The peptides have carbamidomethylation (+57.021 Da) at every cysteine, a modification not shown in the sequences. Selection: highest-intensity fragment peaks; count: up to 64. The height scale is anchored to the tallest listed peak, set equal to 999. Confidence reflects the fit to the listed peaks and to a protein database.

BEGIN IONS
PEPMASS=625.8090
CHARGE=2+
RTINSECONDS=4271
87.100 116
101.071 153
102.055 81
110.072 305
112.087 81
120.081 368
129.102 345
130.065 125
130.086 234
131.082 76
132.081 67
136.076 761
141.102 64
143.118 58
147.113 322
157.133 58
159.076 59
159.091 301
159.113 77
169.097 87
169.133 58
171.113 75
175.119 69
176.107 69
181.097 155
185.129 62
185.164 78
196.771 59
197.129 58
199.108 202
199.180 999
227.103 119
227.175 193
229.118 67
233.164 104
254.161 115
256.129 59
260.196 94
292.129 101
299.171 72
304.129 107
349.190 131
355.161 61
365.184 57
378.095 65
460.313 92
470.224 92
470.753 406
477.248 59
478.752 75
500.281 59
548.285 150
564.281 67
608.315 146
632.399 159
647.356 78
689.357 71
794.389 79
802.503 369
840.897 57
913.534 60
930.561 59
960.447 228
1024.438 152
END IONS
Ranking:
* LIDDM[Oxidation]VAQAMK: high
Mods: oxidation on M5
Formula: C52H91N13O18S2
Calculated mass: 1249.6046 Da
Error: -1.0 ppm
Share of listed intensity explained: 35%
Bond coverage: 7 of 10
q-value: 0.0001
Source protein: Isocitrate dehydrogenase [NADP] (idh1, A0A8C4IYQ0)
Protein positions: 266-276
Taxon: Dicentrarchus labrax
Marked peaks: 147.11 y1; 349.19 y3; 477.25 y4; 548.29 y5; 647.36 y6; 794.39 y7; 1024.44 y9; 227.18 b2; 129.10 y1-H2O; 130.09 y1-NH3; 960.45 y9-CH4SO; 199.18 a2; 299.17 int. VAQ; 378.10 int. DDM[Oxidation]; 101.07 imm Q
Likely also present: GTYQGLTATVLK [z=2] - 159.08 b2; 260.20 y2; 460.31 y4; 632.40 y6; 802.50 y8; 930.56 y9

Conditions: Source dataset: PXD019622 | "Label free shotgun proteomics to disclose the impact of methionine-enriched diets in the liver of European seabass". The sample analysed here came from Dicentrarchus labrax. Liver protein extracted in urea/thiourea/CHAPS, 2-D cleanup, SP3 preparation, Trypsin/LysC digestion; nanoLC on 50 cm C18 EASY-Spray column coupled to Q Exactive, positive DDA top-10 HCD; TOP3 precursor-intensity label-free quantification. The sample: material: liver; time: 85 days of feeding. The protein sample was treated with trypsin for digestion. Spectrometer: Q Exactive.